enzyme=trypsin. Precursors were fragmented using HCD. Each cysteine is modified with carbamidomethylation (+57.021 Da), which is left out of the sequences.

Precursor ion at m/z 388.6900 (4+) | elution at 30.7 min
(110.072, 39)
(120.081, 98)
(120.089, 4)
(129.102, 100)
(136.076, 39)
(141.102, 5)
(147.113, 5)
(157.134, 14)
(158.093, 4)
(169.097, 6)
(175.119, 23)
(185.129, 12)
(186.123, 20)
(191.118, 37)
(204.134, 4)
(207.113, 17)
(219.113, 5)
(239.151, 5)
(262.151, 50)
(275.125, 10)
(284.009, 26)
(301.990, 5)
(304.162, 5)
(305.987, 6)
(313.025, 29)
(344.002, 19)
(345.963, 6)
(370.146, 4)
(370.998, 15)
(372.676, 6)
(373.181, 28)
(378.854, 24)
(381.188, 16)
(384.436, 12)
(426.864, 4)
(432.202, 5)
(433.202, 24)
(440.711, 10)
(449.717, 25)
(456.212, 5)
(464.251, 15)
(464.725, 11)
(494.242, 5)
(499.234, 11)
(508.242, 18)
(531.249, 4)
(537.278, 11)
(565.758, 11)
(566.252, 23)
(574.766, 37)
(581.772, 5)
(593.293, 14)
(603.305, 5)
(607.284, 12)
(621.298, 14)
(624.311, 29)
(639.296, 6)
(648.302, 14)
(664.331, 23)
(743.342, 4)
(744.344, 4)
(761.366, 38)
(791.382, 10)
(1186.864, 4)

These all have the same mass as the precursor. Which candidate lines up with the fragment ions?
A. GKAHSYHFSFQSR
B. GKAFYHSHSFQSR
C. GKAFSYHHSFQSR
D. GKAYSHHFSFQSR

Select C (GKAFSYHHSFQSR).

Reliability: very high
Matched peaks: imm. H at 110.072, b3-H2O++ at 120.081, imm. Y at 136.076, y1-NH3 at 158.093, b2-NH3 at 169.097, y1 at 175.119, b2 at 186.123, int AF-CO at 191.118, int AF at 219.113, b3-H2O at 239.151, y2 at 262.151, int HH at 275.125, y6-NH3++ at 372.676, y3-NH3 at 373.181, y6++ at 381.188, p-NH3++++ at 384.436, y7-H2O++ at 440.711, y7++ at 449.717, y11+++ at 456.212, b8++ at 464.725, b9-H2O++ at 499.234, b9++ at 508.242, y8++ at 531.249, y4 at 537.278, y9-H2O++ at 565.758, y9-NH3++ at 566.252, y9++ at 574.766, b10++ at 581.772, y5-NH3 at 607.284, y5 at 624.311, y10-H2O++ at 639.296, y10++ at 648.302, y6-NH3 at 744.344, y6 at 761.366, b7 at 791.382